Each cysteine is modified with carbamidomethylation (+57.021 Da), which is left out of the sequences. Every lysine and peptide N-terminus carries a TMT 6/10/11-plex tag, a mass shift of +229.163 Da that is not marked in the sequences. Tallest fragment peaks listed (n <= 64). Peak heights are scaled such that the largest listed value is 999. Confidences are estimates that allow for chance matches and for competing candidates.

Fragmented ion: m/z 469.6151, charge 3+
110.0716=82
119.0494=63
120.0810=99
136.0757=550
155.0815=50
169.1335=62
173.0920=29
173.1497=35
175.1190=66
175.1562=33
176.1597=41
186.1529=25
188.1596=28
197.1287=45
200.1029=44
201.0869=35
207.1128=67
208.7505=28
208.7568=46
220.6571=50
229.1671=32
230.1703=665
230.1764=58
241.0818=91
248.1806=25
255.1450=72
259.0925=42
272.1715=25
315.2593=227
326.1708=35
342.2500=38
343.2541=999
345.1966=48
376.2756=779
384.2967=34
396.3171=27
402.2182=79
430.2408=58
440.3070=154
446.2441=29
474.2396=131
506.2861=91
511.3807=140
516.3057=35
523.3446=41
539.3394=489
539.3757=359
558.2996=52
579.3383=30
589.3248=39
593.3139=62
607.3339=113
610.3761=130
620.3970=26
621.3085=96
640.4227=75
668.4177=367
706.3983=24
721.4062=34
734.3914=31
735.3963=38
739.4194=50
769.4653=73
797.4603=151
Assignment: LPVEEAYK
Match confidence: almost certain, 99%
Alternative assignments: none in contention
Chemical formula: C60[13C]8H109N11[15N]2O18
Backbone bonds with an ion: 7 of 7
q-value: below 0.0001
Protein: Desmoplakin (DSP, P15924)
Protein positions: 2310-2317
Neutral mass: 1405.823 Da
Order not fixed by the main ion series: none
Labelled peaks: Y immonium (136.0757) | int PV-CO (169.1335) | int EA-CO (173.0920) | int PV (197.1287) | int EA (201.0869) | tag ion (230.1703) | int EE-H2O (241.0818) | int EE (259.0925) | a_1+ (315.2593) | int PVE (326.1708) | b_1+ (343.2541) | y_1+ (376.2756) | b_2+ (440.3070) | a_3+ (511.3807) | y_2+ (539.3394) | b_3+ (539.3757) | y_3+ (610.3761) | a_4+ (640.4227) | b_4+ (668.4177) | y_4-H2O+ (721.4062) | y_4+ (739.4194) | a_5+ (769.4653) | b_5+ (797.4603)
Apparently also in the isolation window: DEFLIQASPR, charge 3, m/z 468.93; its peaks: y_1+ (175.1190) | y_2+ (272.1715) | y_4+ (430.2408) | b_2+ (474.2396) | y_5+ (558.2996) | b_3+ (621.3085) | b_4+ (734.3914)

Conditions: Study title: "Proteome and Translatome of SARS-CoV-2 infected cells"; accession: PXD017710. Biological source: Homo sapiens. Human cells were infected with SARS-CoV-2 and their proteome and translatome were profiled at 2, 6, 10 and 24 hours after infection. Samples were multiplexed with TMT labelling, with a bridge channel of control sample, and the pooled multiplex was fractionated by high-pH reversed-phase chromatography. Conditions of this sample: run type: fraction series; material: cells; fraction: 3. Peptides were generated by digestion with trypsin. Mass spectrometer Q Exactive HF, fragmentation HCD.